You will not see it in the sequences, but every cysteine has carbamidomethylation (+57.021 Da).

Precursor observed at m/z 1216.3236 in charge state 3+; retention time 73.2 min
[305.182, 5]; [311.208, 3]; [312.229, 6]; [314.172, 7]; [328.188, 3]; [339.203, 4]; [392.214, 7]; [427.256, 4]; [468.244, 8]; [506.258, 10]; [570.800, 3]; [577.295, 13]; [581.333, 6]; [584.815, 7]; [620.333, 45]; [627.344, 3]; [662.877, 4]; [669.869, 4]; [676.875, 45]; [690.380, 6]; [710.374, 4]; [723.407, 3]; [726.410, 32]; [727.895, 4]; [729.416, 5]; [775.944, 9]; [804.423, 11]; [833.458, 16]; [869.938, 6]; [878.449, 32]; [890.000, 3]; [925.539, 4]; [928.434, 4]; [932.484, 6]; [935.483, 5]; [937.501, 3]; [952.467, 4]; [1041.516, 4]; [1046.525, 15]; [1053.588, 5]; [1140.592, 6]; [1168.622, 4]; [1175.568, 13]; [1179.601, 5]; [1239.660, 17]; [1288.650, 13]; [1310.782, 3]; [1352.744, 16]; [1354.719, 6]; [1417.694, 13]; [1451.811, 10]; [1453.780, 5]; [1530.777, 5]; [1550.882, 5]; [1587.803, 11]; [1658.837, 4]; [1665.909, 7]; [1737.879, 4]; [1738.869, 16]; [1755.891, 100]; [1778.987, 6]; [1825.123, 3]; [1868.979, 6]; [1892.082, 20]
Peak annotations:
y3 305.182
y4 392.214
y5 506.258
y6 577.295
y7 690.380
y8 804.423
y9 932.484
y10 1046.525
y11 1175.568
y12 1288.650
y13 1417.694
y14 1530.777
y15 1587.803
y16 1658.837
y17 1755.891
y17^2 878.449
y18 1868.979
b3 312.229
b7 729.416
b9 925.539
b10 1053.588
b11 1168.622
b11^2 584.815
b12 1239.660
b12^2 620.333
b13 1352.744
b13^2 676.875
b14 1451.811
b14^2 726.410
b15 1550.882
b15^2 775.944
b16 1665.909
b16^2 833.458
b17 1778.987
b17^2 890.000
b18 1892.082
y17-H2O 1737.879
y17-NH3 1738.869
y17-NH3^2 869.938
int(VVD) 314.172
int(VDL) 328.188
int(LPAG) 339.203
int(LVVD) 427.256
int(PAGLE) 468.244
int(PAGLEL) 581.333
Assignment: LVVSSDKPVQDALVVDLLPAGLELENQNLANSSAK (0.99)
Modified residues: none
Chemical formula: C159H268N42O55
Theoretical neutral mass: 3645.9465 Da
Precursor mass error: +0.7 ppm
Intensity explained: 88%
Cleavages seen: 26 of 34
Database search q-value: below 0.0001
Organism: Photorhabdus laumondii

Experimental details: The biological source of the sample is Photorhabdus laumondii. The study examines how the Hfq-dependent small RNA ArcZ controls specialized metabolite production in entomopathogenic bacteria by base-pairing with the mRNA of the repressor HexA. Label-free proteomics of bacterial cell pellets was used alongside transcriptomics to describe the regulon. Digested with trypsin. MS instrument: Q Exactive.